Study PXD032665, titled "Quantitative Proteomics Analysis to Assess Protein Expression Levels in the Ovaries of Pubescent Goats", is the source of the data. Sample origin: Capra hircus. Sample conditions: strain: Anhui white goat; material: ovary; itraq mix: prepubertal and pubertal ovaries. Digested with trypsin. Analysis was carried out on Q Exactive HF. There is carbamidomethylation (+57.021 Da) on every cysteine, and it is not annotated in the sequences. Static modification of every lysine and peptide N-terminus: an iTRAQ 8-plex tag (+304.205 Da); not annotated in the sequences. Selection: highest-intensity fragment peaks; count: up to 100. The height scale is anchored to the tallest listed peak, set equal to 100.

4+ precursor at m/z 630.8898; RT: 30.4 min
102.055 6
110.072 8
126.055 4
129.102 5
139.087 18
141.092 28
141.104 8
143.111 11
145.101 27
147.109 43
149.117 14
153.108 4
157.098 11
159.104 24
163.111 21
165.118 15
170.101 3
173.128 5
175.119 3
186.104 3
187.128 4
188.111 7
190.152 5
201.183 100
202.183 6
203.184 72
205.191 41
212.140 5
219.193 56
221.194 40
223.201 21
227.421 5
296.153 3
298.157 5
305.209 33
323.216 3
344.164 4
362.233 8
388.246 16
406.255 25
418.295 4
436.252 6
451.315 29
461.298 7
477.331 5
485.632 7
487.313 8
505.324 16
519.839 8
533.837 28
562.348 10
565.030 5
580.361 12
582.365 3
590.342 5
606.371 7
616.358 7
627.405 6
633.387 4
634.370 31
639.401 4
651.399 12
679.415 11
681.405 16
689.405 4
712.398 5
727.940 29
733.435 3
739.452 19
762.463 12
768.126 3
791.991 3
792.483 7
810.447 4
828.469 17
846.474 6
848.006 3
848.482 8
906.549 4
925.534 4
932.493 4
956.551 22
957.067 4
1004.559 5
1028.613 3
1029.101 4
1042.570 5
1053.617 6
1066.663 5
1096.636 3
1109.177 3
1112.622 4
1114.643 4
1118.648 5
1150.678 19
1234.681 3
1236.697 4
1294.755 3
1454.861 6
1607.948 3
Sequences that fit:
1. TVEKPPKFTEK [very high, 99%]
Molecular formula: C88[13C]28H194N26[15N]4O30 | Monoisotopic mass: 2519.5398 Da | Share of listed intensity explained: 26% | Bonds covered: 9 of 10 | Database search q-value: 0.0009 | Neutral mass: 2519.530 Da
Annotation:
451.32 y(1) +K
580.36 y(2) +E
681.41 y(3) +T
828.47 y(4) +F
679.42 y(6)^2+ +PK
1454.86 y(7) +P
727.94 y(7)^2+
485.63 y(7)^3+
406.26 b(1) +T
505.32 b(2) +V
634.37 b(3) +E
1066.66 b(4) +K
533.84 b(4)^2+
582.37 b(5)^2+ +P
565.03 b(7)^3+ +PK
562.35 y(2)-H2O
810.45 y(4)-H2O
487.31 b(2)-H2O
616.36 b(3)-H2O
477.33 a(2)
606.37 a(3)
102.06 imm(E)
305.21 tag ion